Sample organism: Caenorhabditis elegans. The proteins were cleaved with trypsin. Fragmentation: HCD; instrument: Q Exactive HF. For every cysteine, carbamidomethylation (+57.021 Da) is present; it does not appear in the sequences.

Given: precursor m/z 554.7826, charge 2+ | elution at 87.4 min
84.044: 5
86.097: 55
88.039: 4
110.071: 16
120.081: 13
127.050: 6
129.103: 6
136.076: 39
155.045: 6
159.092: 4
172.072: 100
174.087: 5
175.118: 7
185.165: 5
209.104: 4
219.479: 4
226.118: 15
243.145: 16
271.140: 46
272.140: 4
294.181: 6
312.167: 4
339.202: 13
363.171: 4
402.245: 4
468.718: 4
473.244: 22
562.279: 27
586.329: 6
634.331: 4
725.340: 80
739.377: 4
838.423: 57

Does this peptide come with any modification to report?
Negative.

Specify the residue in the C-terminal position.
Arginine, i.e. R.

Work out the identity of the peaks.
175.118 -> y1; 402.245 -> y3; 562.279 -> y4; 725.340 -> y5; 363.171 -> y5^2; 838.423 -> y6; 172.072 -> b2; 271.140 -> b3; 155.045 -> b2-NH3; 243.145 -> a3; 86.097 -> immonium L/I; 136.076 -> immonium Y

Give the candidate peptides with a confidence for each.
GNVLYCLNR (confident, 99%)

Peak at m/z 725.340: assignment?
Identity of m/z 725.340: y5 - the last 5 residues (YCLNR), charge 1+.

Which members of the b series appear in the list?
b2 and b3.

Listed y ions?
y1, y3, y4, y5 and y6.